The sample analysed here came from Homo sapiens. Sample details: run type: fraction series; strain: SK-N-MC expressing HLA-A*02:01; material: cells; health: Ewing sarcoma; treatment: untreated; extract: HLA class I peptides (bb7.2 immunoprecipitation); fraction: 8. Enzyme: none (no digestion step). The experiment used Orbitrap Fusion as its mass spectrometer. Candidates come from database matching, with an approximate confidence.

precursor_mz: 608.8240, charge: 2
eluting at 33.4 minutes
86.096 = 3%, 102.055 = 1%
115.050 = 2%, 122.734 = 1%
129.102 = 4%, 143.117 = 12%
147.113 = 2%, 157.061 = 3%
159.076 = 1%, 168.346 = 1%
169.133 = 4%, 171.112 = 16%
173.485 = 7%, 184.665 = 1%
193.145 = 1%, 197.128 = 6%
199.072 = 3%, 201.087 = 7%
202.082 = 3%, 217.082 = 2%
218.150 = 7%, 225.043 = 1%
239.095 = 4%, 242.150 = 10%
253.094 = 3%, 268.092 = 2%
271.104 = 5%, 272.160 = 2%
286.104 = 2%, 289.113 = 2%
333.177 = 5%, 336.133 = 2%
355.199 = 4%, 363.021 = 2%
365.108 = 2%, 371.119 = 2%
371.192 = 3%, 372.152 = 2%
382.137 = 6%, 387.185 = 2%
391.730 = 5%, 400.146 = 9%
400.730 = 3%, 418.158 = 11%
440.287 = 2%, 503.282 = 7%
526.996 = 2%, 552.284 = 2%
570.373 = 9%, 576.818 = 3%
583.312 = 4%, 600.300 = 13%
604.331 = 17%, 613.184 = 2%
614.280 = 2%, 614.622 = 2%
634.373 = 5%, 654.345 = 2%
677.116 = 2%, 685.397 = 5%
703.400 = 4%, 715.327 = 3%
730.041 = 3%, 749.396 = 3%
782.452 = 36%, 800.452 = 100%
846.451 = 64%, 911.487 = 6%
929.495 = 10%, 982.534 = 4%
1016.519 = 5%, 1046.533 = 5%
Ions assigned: 846.451 (y7), 782.452 (y7-64), 171.112 (b2), 143.117 (a2), 242.150 (b3), 570.373 (y5-64), 218.150 (y2), 634.373 (y5), 685.397 (y6-64), 1046.533 (y9), 982.534 (y9-64), 86.096 (imm. L/I), 576.818 (precursor-64^2), 371.192 (b4), 749.396 (y6), 102.055 (imm. E)
Assignment: GLAEPDM[Oxidation]LRKA, 0.99
Formula: C51H89N15O17S; Mass error: +4.3 ppm; Explained intensity: 37%; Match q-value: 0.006; Stretches of unproven order: G1-L2, M7-R9, K10-A11